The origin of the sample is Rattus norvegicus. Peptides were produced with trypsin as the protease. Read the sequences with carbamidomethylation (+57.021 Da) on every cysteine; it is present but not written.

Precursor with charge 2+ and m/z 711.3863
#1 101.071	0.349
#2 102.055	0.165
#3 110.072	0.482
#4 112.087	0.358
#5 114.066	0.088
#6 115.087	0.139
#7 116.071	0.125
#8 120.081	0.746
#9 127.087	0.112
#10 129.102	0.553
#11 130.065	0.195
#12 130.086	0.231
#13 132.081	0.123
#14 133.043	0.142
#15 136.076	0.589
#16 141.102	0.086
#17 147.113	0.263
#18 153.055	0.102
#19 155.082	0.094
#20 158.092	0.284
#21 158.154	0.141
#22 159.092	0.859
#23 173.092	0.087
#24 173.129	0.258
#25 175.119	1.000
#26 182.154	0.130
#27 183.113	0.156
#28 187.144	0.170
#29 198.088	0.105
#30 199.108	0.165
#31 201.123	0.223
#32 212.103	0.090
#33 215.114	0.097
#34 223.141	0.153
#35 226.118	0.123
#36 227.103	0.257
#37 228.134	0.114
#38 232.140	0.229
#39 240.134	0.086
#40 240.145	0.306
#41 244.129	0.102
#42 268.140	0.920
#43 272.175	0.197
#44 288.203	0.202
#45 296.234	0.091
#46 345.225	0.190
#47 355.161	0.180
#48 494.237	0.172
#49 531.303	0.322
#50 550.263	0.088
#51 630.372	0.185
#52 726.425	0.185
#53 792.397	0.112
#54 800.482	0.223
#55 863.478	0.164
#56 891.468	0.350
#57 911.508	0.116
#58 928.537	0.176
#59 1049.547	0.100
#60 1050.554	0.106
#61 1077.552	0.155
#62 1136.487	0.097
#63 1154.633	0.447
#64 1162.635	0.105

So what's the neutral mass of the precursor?
1420.758 Da, from (m/z − 1.00728) × 2.

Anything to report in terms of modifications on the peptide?
Yes. Mods: cyclisation to pyroglutamate on the N-terminus.

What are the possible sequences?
{"[-17.0265]-QRPEQGLVWIGR": "99%"}

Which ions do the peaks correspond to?
101.071 Imm-Q; 102.055 Imm-E; 112.087 Imm-R-NH3; 158.092 y1-NH3; 159.092 Imm-W; 175.119 y1; 199.108 internal PE-CO; 215.114 y2-NH3; 227.103 internal PE; 232.140 y2; 240.145 a2; 268.140 b2; 345.225 y3; 355.161 internal PEQ; 494.237 b4; 531.303 y4; 630.372 y5; 726.425 y6-NH3; 792.397 b7; 800.482 y7; 863.478 a8; 891.468 b8; 911.508 y8-NH3; 928.537 y8; 1049.547 a9; 1050.554 a9 iso1; 1077.552 b9; 1154.633 y10

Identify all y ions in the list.
y1, y2, y3, y4, y5, y7, y8 and y10.